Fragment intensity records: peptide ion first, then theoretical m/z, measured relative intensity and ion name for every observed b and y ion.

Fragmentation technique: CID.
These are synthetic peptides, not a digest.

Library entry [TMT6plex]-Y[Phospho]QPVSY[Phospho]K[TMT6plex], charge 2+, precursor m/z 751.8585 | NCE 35
376.276: 20 "y1"
451.733: 1 "y5++"
473.200: 37 "b1"
601.258: 84 "b2"
619.305: 17 "y2"
698.311: 4 "b3"
706.337: 78 "y3"
797.380: 75 "b4"
805.406: 6 "y4"
884.412: 20 "b5"
902.459: 100 "y5"
1030.517: 3 "y6"
1127.441: 4 "b6"

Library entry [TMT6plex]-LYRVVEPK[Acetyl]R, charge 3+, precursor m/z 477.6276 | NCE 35
175.119: 14 "y1"
221.642: 4 "y3++"
286.164: 2 "y4++"
331.713: 47 "b3++"
343.254: 13 "b1"
345.224: 2 "y2"
381.247: 6 "b4++"
430.781: 14 "b5++"
442.277: 90 "y3"
463.283: 2 "y7++"
495.303: 100 "b6++"
506.318: 12 "b2"
543.829: 19 "b7++"
544.814: 8 "y8++"
571.320: 23 "y4"
628.882: 49 "b8++"
670.388: 22 "y5"
761.487: 1 "b4"
769.457: 18 "y6"
860.556: 1 "b5"
989.598: 3 "b6"

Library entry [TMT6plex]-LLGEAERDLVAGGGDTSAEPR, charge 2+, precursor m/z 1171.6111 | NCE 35
343.254: 1 "b1"
456.338: 2 "b2"
472.251: 2 "y4"
513.360: 2 "b3"
559.283: 2 "y5"
642.402: 11 "b4"
660.331: 58 "y6"
713.440: 3 "b5"
750.874: 3 "y15++"
775.358: 2 "y7"
832.380: 2 "y8"
841.949: 8 "b15++"
842.482: 14 "b6"
850.914: 7 "y17++"
889.401: 3 "y9"
892.473: 1 "b16++"
935.989: 2 "b17++"
943.946: 2 "y19++"
946.422: 7 "y10"
971.508: 3 "b18++"
998.583: 6 "b7"
1000.488: 4 "y20++"
1017.460: 8 "y11"
1036.029: 13 "b19++"
1084.555: 5 "b20++"
1113.610: 43 "b8"
1116.528: 4 "y12"
1226.694: 3 "b9"
1229.612: 41 "y13"
1325.763: 6 "b10"
1344.639: 9 "y14"
1396.800: 7 "b11"
1453.821: 3 "b12"
1500.740: 8 "y15"
1510.843: 3 "b13"
1567.864: 3 "b14"
1682.891: 100 "b15"
1700.820: 7 "y17"
1783.939: 2 "b16"
1870.971: 2 "b17"
1942.008: 4 "b18"

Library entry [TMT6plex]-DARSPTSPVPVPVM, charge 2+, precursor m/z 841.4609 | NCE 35
345.197: 9 "b1"
346.180: 25 "y3"
445.248: 1 "y4"
472.754: 3 "b7++"
521.280: 5 "b8++"
542.301: 8 "y5"
570.814: 21 "b9++"
572.335: 5 "b3"
619.341: 31 "b10++"
641.369: 2 "y6"
659.367: 3 "b4"
668.875: 100 "b11++"
717.401: 14 "b12++"
756.420: 2 "b5"
766.935: 61 "b13++"
825.454: 2 "y8"
857.468: 1 "b6"
926.502: 4 "y9"
944.500: 5 "b7"
1023.554: 3 "y10"
1110.586: 2 "y11"
1140.621: 73 "b9"
1336.742: 62 "b11"
1337.725: 21 "y13"

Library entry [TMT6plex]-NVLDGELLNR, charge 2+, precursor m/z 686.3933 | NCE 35
289.162: 1 "y2"
344.213: 16 "b1"
402.246: 2 "y3"
443.282: 16 "b2"
515.330: 33 "y4"
556.366: 12 "b3"
671.393: 96 "b4"
701.394: 100 "y6"
728.414: 3 "b5"
816.421: 11 "y7"
857.457: 30 "b6"
929.505: 18 "y8"
970.541: 15 "b7"
1028.573: 10 "y9"
1083.625: 8 "b8"
1197.668: 8 "b9"

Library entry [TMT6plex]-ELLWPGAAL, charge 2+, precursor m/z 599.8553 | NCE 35
203.139: 4 "y2"
428.250: 88 "y5"
472.297: 1 "b2"
585.381: 9 "b3"
614.330: 7 "y6"
771.460: 100 "b4"
996.572: 12 "b7"
1067.609: 1 "b8"

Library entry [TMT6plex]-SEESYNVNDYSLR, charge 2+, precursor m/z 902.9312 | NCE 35
317.202: 5 "b1"
375.235: 3 "y3"
446.245: 16 "b2"
538.298: 100 "y4"
575.287: 26 "b3"
653.325: 5 "y5"
662.319: 15 "b4"
767.368: 10 "y6"
825.383: 14 "b5"
866.437: 7 "y7"
939.426: 21 "b6"
980.480: 11 "y8"
1038.494: 21 "b7"
1143.543: 10 "y9"
1152.537: 8 "b8"
1230.575: 26 "y10"
1267.564: 87 "b9"
1359.618: 14 "y11"
1430.627: 10 "b10"
1488.660: 7 "y12"
1517.659: 4 "b11"
1630.743: 8 "b12"

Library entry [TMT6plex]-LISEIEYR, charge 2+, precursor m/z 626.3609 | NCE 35
338.182: 92 "y2"
343.254: 13 "b1"
456.338: 10 "b2"
467.225: 1 "y3"
543.370: 4 "b3"
580.309: 21 "y4"
672.413: 25 "b4"
709.352: 2 "y5"
785.497: 15 "b5"
796.384: 12 "y6"
909.468: 18 "y7"
914.540: 100 "b6"
1077.603: 7 "b7"

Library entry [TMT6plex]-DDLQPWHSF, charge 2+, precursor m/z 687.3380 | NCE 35
253.118: 1 "y2"
345.197: 5 "b1"
390.177: 20 "y3"
460.224: 31 "b2"
561.282: 99 "b7++"
573.308: 14 "b3"
576.257: 3 "y4"
604.799: 94 "b8++"
673.309: 51 "y5"
701.367: 100 "b4"
798.419: 5 "b5"
914.452: 14 "y7"
984.499: 77 "b6"
1029.479: 2 "y8"
1121.558: 2 "b7"

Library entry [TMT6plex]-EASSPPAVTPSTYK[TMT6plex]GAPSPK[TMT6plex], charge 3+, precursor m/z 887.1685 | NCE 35
359.213: 9 "b1"
364.729: 1 "y5++"
376.276: 3 "y1"
430.250: 9 "b2"
473.328: 25 "y2"
517.282: 13 "b3"
560.361: 2 "y3"
571.869: 6 "y7++"
604.314: 35 "b4"
653.400: 6 "y8++"
657.413: 40 "y4"
701.367: 1 "b5"
703.924: 6 "y9++"
728.450: 5 "y5"
747.440: 2 "y10++"
785.472: 20 "y6"
795.966: 35 "y11++"
846.490: 17 "y12++"
869.457: 10 "b7"
896.024: 3 "y13++"
931.543: 2 "y14++"
938.017: 22 "b14++"
966.528: 11 "b15++"
968.525: 16 "b8"
980.069: 15 "y15++"
1002.046: 34 "b16++"
1028.596: 100 "y16++"
1069.573: 15 "b9"
1072.112: 17 "y17++"
1094.089: 16 "b18++"
1115.628: 11 "y18++"
1142.730: 7 "y7"
1151.146: 14 "y19++"
1253.657: 15 "b11"
1305.793: 2 "y8"
1406.841: 1 "y9"
1493.873: 1 "y10"
1517.769: 2 "b13"
1590.926: 10 "y11"
1691.973: 3 "y12"

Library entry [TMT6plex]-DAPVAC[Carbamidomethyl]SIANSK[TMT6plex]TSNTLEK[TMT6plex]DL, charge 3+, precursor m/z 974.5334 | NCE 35
345.197: 12 "b1"
416.234: 8 "b2"
474.284: 1 "y6++"
513.287: 2 "b3"
604.387: 7 "y3"
612.355: 6 "b4"
683.393: 4 "b5"
733.429: 5 "y4"
803.974: 4 "y10++"
836.958: 10 "b12++"
843.423: 4 "b6"
846.513: 5 "y5"
847.490: 8 "y11++"
887.482: 8 "b13++"
904.512: 7 "y12++"
930.998: 100 "b14++"
940.030: 5 "y13++"
947.561: 5 "y6"
988.020: 4 "b15++"
996.573: 4 "y14++"
1038.543: 4 "b16++"
1040.089: 3 "y15++"
1043.539: 3 "b8"
1061.604: 3 "y7"
1095.085: 4 "b17++"
1114.576: 5 "b9"
1120.104: 4 "y16++"
1148.636: 6 "y8"
1155.622: 10 "y17++"
1159.607: 13 "b18++"
1205.157: 2 "y18++"
1228.619: 3 "b10"
1249.684: 7 "y9"
1253.683: 30 "y19++"
1289.202: 20 "y20++"
1315.651: 2 "b11"
1338.236: 3 "b19++"
1808.017: 1 "y12"

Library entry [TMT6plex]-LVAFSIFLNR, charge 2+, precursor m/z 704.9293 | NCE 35
289.162: 3 "y2"
343.254: 59 "b1"
375.219: 2 "y6++"
402.246: 4 "y3"
442.323: 48 "b2"
513.360: 36 "b3"
549.314: 14 "y4"
660.428: 29 "b4"
662.398: 10 "y5"
747.460: 35 "b5"
749.430: 30 "y6"
860.544: 39 "b6"
896.499: 43 "y7"
967.536: 89 "y8"
1007.613: 49 "b7"
1066.604: 100 "y9"
1120.697: 21 "b8"
1234.740: 17 "b9"

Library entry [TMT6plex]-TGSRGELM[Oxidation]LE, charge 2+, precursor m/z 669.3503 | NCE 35
261.145: 15 "y2"
331.218: 10 "b1"
344.701: 8 "b5++"
388.239: 3 "b2"
408.180: 4 "y3"
409.222: 52 "b6++"
465.764: 30 "b7++"
475.271: 5 "b3"
521.264: 6 "y4"
539.282: 97 "b8++"
595.824: 100 "b9++"
631.372: 16 "b4"
688.394: 2 "b5"
707.328: 3 "y6"
817.437: 17 "b6"
863.429: 2 "y7"
930.521: 14 "b7"
950.461: 3 "y8"
1007.483: 14 "y9"
1077.556: 9 "b8"
1190.640: 2 "b9"